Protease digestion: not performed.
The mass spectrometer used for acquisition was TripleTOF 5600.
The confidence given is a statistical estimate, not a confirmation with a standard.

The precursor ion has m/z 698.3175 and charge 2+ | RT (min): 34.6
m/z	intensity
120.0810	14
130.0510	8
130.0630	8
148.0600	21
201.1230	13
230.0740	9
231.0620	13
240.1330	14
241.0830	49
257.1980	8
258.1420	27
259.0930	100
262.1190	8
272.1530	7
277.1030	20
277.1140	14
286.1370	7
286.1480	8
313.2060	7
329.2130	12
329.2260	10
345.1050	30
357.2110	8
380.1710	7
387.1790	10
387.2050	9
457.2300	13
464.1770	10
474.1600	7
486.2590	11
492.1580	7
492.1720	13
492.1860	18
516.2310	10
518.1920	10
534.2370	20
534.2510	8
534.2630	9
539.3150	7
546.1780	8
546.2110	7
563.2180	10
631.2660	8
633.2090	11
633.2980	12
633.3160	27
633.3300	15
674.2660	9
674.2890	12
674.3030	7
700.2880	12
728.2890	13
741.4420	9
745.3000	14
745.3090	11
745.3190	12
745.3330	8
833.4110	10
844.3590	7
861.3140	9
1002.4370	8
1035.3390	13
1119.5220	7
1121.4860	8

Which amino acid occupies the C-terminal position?
It is glutamate (E).

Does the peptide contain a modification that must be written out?
Modifications to report: none.

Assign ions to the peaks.
120.0810 = imm. F, 130.0510 = y1-H2O, 148.0600 = y1, 201.1230 = int SI, 231.0620 = b2, 259.0930 = y2-H2O, 262.1190 = int NF, 277.1030 = y2, 286.1370 = int GVE, 345.1050 = b3, 357.2110 = int VTGV, 464.1770 = a4, 474.1600 = b4-H2O, 492.1720 = b4, 516.2310 = y5-H2O, 534.2370 = y5, 546.1780 = b5-NH3, 563.2180 = b5, 633.2090 = b6-NH3, 633.3160 = y6, 745.3190 = b7-H2O, 833.4110 = y8, 1002.4370 = b10-H2O, 1119.5220 = b11

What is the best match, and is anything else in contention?
DDNFASIVTGVEE
Reliability: 99%
Other contenders: none

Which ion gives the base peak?
The ion at m/z 259.0930 is y2-H2O, corresponding to the last 2 residues (EE), charge 1+ after loss of water.

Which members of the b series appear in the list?
b2, b3, b4, b5 and b11.

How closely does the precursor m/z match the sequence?
Theoretical m/z 698.3174; mass error +0.2 ppm.

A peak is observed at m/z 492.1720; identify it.
The peak at m/z 492.1720 belongs to b4, i.e. the first 4 residues (DDNF), charge 1+.